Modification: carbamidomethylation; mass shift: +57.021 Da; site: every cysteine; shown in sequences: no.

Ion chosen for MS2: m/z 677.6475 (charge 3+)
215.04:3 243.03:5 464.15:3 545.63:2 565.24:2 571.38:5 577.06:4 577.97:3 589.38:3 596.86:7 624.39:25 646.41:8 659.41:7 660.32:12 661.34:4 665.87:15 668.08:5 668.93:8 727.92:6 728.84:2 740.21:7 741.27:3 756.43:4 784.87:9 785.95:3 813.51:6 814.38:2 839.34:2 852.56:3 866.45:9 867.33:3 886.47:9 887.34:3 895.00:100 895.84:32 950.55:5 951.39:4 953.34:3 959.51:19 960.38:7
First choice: not identified
Observed mass: 2029.921 Da

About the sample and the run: The biological source of the sample is Homo sapiens. The digestion used trypsin. For these measurements the instrument was LTQ Orbitrap Velos. The fragment scans are low resolution (about ±0.5 m/z).